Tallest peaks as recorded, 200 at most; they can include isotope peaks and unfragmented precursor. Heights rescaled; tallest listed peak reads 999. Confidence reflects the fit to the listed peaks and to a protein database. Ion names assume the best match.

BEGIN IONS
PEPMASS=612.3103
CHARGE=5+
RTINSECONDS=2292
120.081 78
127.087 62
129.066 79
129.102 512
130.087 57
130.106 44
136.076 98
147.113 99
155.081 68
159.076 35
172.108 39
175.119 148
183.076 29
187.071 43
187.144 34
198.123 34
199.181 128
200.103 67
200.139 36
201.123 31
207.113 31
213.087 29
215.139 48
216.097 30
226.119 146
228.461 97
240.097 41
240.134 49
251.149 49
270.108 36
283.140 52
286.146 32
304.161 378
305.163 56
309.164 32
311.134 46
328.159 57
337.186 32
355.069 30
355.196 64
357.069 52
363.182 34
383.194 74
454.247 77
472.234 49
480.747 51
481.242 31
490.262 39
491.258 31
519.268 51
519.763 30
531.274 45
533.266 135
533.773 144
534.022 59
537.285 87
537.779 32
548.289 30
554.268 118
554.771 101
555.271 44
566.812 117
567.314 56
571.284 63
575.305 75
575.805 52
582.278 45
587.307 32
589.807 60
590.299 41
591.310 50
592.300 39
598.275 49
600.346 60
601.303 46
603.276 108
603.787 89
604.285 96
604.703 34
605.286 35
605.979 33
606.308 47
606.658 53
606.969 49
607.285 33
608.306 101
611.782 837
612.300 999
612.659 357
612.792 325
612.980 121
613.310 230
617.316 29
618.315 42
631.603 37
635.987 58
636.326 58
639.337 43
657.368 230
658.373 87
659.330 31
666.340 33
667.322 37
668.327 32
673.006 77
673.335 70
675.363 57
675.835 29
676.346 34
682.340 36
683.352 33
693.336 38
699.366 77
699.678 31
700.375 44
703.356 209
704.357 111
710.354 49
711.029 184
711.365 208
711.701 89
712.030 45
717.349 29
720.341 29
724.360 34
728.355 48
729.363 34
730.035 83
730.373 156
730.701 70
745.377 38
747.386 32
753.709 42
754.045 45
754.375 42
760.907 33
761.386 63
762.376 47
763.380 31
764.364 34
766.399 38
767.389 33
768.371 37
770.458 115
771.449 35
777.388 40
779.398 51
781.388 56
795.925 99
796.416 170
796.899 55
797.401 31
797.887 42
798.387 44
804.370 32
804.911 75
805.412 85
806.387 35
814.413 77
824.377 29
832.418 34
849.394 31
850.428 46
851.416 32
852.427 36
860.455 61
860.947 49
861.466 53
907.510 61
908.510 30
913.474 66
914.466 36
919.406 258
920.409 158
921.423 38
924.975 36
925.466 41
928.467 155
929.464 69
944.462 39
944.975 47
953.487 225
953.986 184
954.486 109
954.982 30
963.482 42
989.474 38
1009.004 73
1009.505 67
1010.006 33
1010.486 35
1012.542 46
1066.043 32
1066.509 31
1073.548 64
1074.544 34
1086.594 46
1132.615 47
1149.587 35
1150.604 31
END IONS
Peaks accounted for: y1 +K (147.113) | y3 +SE (363.182) | y5 +HA (571.284) | y5^2 (286.146) | y6 +K (699.366) | y7 +D (814.413) | y8 +V (913.474) | y9 +V (1012.542) | y10 +H (1149.587) | y10^2 (575.305) | y14^2 (795.925) | y15^2 +E (860.455) | y16^2 +E (924.975) | y17^2 +G (953.487) | y17^3 (635.987) | y19^2 +PQ (1066.043) | y19^3 (711.029) | y20^3 +G (730.035) | y21^3 +A (753.709) | y22^3 +A (777.388) | b2 +EG (187.071) | b5 +TLA (472.234) | b7 +QQ (728.355) | y1-H2O (129.102) | y1-NH3 (130.087) | y6-NH3 (682.340) | y17-H2O^2 (944.462) | y18-NH3^2 (1009.004) | b3-H2O (270.108) | b4-H2O (383.194) | b6-H2O (582.278) | b7-H2O (710.354) | b8-H2O (781.388) | b9-H2O (852.427) | a2 (159.076) | internal AAG (200.103) | internal AGP (226.119) | internal GPQ (283.140) | internal AQQ (328.159) | y1-H2O M+1 (130.106) | y10^2 M+1 (575.805) | y17^3 M+1 (636.326) | y6 M+1 (700.375) | y19^3 M+1 (711.365) | y19^3 M+2 (711.701) | y19^3 M+3 (712.030) | b7 M+1 (729.363) | y20^3 M+1 (730.373) | y21^3 M+1 (754.045) | y21^3 M+2 (754.375) | y17^2 M+1 (953.986) | y17^2 M+2 (954.486) | y17^2 M+3 (954.982) | y18-NH3^2 M+1 (1009.505) | y18-NH3^2 M+2 (1010.006)
Best match: EGTLAQQAAGPQGEEALEKHVVDKHASEK
Match confidence: 99%
Other contenders: -
Modified residues: none; Molecular formula: C129H209N39O47; Calculated monoisotopic mass: 3056.5163 Da; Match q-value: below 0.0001; Observed mass: 3056.515 Da; Order not shown by the fragments: E1-G2, T3-A5, P11-Q12, A16-K19, H25-A26, S27-E28

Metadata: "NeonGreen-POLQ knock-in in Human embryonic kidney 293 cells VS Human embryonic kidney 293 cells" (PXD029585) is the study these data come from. Species: Homo sapiens. Experimental condition: strain: HEK-293T; material: nuclear extract; extract: mNeonGreen-Trap immunoprecipitation. Protease used: trypsin. MS/MS on Orbitrap Exploris 480, fragmentation by HCD.